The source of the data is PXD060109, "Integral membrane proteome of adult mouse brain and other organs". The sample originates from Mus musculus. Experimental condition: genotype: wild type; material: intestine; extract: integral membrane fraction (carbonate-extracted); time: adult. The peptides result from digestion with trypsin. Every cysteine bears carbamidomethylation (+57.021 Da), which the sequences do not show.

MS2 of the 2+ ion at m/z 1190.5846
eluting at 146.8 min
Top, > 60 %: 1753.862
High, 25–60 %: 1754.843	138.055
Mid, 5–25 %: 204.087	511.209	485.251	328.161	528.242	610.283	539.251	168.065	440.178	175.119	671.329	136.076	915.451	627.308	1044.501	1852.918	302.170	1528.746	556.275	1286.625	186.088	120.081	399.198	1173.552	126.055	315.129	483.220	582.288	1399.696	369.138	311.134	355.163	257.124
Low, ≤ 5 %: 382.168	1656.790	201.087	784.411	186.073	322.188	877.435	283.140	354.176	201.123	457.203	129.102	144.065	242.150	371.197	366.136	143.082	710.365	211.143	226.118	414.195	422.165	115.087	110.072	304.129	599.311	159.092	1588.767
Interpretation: AAANAEVPQELLEEMLWYFR (near certain, 99%)
Chemical formula: C109H162N26O32S
Error: -1.0 ppm
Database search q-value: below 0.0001
Source protein: Organic solute transporter subunit beta (Slc51b, Q80WK2)
Residues: 8-27
Species: Mus musculus
Residues whose order the peaks leave open: A3-N4
Ion assignments: 1753.862 (y13+), 511.209 (b6-NH3+), 485.251 (y3+), 328.161 (b4+), 528.242 (b6+), 610.283 (b7-NH3+), 175.119 (y1+), 671.329 (y4+), 136.076 (imm(Y)), 915.451 (y6+), 627.308 (b7+), 1044.501 (y7+), 1852.918 (y14+), 1528.746 (y11+), 1286.625 (y9+), 186.088 (internal AN), 120.081 (imm(F)), 399.198 (b5+), 1173.552 (y8+), 315.129 (internal NAE), 1399.696 (y10+), 311.134 (b4-NH3+), 355.163 (internal PQE), 257.124 (internal AAN), 382.168 (b5-NH3+), 1656.790 (y12+), 201.087 (internal AE), 784.411 (y5+), 322.188 (y2+), 877.435 (y13++), 143.082 (b2+), 226.118 (internal PQ), 414.195 (internal NAEV), 115.087 (a2+), 599.311 (a7+), 159.092 (imm(W))